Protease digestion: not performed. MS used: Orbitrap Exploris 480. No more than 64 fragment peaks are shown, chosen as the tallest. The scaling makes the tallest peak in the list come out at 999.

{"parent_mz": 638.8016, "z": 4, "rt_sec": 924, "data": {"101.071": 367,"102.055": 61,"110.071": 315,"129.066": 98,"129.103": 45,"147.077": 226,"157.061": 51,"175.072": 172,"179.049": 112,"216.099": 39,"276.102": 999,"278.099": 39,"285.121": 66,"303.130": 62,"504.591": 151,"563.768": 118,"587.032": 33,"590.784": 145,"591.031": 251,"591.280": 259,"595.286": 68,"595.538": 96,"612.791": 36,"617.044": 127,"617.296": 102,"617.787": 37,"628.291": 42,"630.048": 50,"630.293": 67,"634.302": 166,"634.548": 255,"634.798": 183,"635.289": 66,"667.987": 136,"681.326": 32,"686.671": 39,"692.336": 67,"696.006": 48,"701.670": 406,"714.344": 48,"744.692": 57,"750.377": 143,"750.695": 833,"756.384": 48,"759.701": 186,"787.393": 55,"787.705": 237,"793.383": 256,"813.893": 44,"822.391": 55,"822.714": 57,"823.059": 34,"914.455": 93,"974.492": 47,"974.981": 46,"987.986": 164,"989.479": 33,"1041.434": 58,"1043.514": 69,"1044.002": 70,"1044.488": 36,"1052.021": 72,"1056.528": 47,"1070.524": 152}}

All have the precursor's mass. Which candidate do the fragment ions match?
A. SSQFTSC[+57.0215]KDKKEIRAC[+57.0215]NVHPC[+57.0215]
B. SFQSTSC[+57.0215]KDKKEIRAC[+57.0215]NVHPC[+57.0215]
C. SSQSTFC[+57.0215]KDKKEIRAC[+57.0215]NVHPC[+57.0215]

A, SSQFTSC[+57.0215]KDKKEIRAC[+57.0215]NVHPC[+57.0215]. How many b and y ions does each candidate match? 18 for A, 14 for B and 16 for C.

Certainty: 99%
Peak annotations: immonium Q (101.071), immonium E (102.055), immonium H (110.071), a2 (147.077), b2-H2O (157.061), b2 (175.072), y1 (179.049), internal-SQ (216.099), y2 (276.102), b3-H2O (285.121), b3 (303.130), y12+++ (504.591), y9++ (563.768), y19++++ (595.286), y19++++ iso1 (595.538), y20++++ (617.044), y20++++ iso1 (617.296), y10++ (628.291), precursor-H2O++++ (634.302), precursor-NH3++++ (634.548), precursor-NH3++++ iso1 (634.798), y16+++ (667.987), y11++ (692.336), y17+++ (701.670), y18+++ (750.695), y12++ (756.384), b19+++ (759.701), y19+++ (793.383), y13++ (813.893), y20+++ (822.391), b9 (1041.434), b18++ (1070.524)